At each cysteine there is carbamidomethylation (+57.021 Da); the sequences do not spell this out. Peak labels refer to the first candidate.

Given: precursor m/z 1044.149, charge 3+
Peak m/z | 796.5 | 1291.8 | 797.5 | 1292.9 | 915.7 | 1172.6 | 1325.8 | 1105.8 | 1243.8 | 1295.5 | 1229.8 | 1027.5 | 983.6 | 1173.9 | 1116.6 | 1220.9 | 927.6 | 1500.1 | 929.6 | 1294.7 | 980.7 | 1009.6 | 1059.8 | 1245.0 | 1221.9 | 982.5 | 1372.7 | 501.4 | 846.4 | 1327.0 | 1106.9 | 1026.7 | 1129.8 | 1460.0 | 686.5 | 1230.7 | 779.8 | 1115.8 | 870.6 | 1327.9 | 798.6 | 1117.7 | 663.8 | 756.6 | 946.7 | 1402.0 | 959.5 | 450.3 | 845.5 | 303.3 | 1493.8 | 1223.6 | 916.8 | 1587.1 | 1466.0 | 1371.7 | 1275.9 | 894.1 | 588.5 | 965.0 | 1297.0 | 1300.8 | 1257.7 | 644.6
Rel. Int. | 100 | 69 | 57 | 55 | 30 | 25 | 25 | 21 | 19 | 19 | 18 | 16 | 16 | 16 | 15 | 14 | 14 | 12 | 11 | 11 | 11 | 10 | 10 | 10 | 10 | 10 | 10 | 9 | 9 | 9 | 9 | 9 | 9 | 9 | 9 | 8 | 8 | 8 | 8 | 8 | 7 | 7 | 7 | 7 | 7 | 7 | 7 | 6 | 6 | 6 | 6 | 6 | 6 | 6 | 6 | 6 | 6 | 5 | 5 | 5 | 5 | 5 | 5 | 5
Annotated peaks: none made
Suggested sequence: no confident match

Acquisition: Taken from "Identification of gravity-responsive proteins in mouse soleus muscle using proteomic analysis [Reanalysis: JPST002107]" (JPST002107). Sample: Mus musculus. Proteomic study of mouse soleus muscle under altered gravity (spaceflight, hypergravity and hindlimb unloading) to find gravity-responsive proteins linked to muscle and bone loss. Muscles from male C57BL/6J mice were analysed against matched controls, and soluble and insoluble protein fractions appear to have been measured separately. Sample details: strain: C57BL/6J; material: soleus muscle; treatment: spaceflight. The proteins had been digested by trypsin. Spectra were acquired on LTQ Orbitrap Elite. Fragment masses are of low resolution, good to about 0.5 m/z.